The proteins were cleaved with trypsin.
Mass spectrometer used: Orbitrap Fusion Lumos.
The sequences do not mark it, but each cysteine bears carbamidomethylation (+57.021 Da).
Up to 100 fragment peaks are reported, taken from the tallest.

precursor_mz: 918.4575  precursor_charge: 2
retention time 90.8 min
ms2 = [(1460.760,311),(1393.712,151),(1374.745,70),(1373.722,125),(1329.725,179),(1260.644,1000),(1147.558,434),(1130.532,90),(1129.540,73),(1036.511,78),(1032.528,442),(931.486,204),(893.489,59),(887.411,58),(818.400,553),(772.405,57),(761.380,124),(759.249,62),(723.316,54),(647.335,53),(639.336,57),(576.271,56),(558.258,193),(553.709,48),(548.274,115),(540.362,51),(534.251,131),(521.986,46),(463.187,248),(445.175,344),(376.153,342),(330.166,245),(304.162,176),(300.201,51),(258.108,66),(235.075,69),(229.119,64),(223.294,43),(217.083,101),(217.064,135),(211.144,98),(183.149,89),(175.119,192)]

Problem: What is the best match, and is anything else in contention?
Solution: DLM[+15.9949]SILDTIGNITEER, probability 0.99

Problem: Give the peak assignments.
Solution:
y11+	1260.644
y7+	818.400
y9+	1032.528
y10+	1147.558
b4-H2O+	445.175
b3+	376.153
y13+	1460.760
b4+	463.187
int LDT	330.166
y8+	931.486
b5-H2O+	558.258
y1+	175.119
y2+	304.162
int M[+15.9949]S-H2O	217.064
y4+	534.251
y12+	1373.722
y6+	761.380
a5+	548.274
int DT	217.083
y10-NH3+	1130.532
y10-H2O+	1129.540
int M[+15.9949]S	235.075
b2+	229.119
b8-H2O+	887.411
b5+	576.271
y5+	647.335

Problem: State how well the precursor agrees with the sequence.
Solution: The calculated value is m/z 918.4564, and the resulting error is +1.2 ppm.

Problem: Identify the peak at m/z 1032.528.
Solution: You are looking at y9+ at m/z 1032.528, which corresponds to the last 9 residues (TIGNITEER), charge 1+.

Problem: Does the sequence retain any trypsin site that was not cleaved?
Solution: No site was missed.